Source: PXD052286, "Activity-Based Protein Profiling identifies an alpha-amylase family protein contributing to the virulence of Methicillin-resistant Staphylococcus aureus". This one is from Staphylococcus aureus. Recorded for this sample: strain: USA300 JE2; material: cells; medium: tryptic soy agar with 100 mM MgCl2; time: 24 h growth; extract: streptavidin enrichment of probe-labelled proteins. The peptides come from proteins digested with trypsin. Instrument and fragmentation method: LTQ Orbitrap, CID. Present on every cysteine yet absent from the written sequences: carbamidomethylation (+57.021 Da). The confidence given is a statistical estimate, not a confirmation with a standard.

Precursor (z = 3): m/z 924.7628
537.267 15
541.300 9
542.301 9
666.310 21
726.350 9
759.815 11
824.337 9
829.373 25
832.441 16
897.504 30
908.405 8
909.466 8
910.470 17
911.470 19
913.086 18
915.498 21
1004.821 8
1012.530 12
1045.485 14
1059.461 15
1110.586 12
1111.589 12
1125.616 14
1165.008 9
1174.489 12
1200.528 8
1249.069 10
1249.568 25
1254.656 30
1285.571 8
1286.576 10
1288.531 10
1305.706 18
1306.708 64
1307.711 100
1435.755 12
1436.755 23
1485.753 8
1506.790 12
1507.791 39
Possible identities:
1. ALGIDINSIDLETENDETYENFEK | probable, 90%
Molecular formula: C119H182N28O48
Theoretical neutral mass: 2771.2661 Da
Residues the ladder does not order: A1-I9, T13-E14, E17-T18, N21-K24
Marked peaks: y4 at 537.27 | y5 at 666.31 | y12²⁺ at 759.82 | y13²⁺ at 824.34 | y6 at 829.37 | b9 at 897.50 | b10 at 1012.53 | y8 at 1059.46 | b11 at 1125.62 | y9 at 1174.49 | y20-H2O²⁺ at 1200.53 | b12 at 1254.66 | y22-H2O²⁺ at 1285.57 | y10 at 1288.53